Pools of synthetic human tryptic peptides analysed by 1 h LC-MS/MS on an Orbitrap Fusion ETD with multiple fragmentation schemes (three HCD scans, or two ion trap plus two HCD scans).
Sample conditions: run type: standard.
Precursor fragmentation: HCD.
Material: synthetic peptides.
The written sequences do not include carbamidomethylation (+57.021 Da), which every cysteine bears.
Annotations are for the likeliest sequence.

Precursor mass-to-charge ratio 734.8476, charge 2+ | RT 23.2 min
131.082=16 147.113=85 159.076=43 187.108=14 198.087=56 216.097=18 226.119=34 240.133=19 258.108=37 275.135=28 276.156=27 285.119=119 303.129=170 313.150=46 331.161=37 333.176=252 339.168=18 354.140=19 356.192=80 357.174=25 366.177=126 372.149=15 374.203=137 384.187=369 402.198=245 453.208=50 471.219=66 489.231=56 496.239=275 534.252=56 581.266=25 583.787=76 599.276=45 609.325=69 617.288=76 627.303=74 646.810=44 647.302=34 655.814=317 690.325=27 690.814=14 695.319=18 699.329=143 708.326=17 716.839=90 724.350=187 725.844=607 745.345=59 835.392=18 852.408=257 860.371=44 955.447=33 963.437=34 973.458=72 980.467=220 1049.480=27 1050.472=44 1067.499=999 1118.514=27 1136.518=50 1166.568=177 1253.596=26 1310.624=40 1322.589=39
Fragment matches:
147.113: y1 +K
276.156: y2 +E
333.176: y3 +G
496.239: y4 +Y
609.325: y5 +I
724.350: y6 +D
852.408: y7 +Q
980.467: y8 +Q
1067.499: y9 +S
534.252: y9^2+
1166.568: y10 +V
583.787: y10^2+
1253.596: y11 +S
627.303: y11^2+
1310.624: y12 +G
655.814: y12^2+
699.329: y13^2+ +S
159.076: b2 +AS
216.097: b3 +G
303.129: b4 +S
402.198: b5 +V
489.231: b6 +S
617.288: b7 +Q
745.345: b8 +Q
860.371: b9 +D
973.458: b10 +I
1136.518: b11 +Y
1322.589: b13 +GE
963.437: y8-17
1049.480: y9-18
1050.472: y9-17
646.810: y12-18^2+
647.302: y12-17^2+
690.325: y13-18^2+
690.814: y13-17^2+
198.087: b3-18
285.119: b4-18
384.187: b5-18
471.219: b6-18
599.276: b7-18
955.447: b10-18
1118.514: b11-18
131.082: a2
275.135: a4
374.203: a5
725.844: p-18^2+
187.108: int. SV
331.161: int. SGSV
357.174: int. QDI
372.149: int. QQD
Candidate: ASGSVSQQDIYGEK
How sure: 99%
Formula: C61H97N17O25; Error: -2.4 ppm; Observed mass: 1467.681 Da; Order not fixed by the main ion series: none